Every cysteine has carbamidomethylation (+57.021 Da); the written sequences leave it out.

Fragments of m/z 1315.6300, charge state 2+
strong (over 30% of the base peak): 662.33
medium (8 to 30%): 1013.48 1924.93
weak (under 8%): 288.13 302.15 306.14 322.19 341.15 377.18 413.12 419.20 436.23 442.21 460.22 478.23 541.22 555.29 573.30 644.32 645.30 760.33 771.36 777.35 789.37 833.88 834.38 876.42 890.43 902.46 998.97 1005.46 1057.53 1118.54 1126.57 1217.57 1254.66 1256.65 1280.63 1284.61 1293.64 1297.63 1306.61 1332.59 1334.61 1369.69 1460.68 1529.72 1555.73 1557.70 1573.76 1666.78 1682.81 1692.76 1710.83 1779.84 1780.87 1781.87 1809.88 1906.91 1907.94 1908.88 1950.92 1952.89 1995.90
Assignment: GTFSQLSELHCDKLHVDPENFR picked at isotope +1 (90%)
Elemental formula: C114H173N33O37S
Calculated monoisotopic mass: 2628.2391 Da
Cleavages seen: 14 of 21
Protein: Hemoglobin subunit delta (HBD, P02042)
Position in protein: 84-105
Species: Homo sapiens
Measured neutral mass: 2629.245 Da (M+1 peak)
Order not fixed by the main ion series: G1-F3, S4-S7, P18-E19, F21-R22
What each peak is: 322.19 y2 | 436.23 y3 | 662.33 y5 | 777.35 y6 | 876.42 y7 | 1013.48 y8 | 1126.57 y9 | 1254.66 y10 | 1369.69 y11 | 1529.72 y12 | 1666.78 y13 | 833.88 y13++ | 1779.84 y14 | 890.43 y14++ | 1908.88 y15 | 306.14 b3 | 419.20 y3-NH3 | 644.32 y5-H2O | 645.30 y5-NH3 | 760.33 y6-NH3 | 288.13 b3-H2O | 1950.92 b17-NH3 | 1306.61 p-NH3++ | 341.15 internal PEN | 413.12 internal HCD | 541.22 internal HCDK | 834.38 y13++ 13C

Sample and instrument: Origin (species): Homo sapiens. Recorded for this sample: material: lung tissue; clinical group: adjacent non-tumor lung; method: label-free LC-MS/MS, Q Exactive, basic reversed-phase fractionation; fraction: bRPLC fraction 11. enzyme=trypsin. Precursor fragmentation: HCD.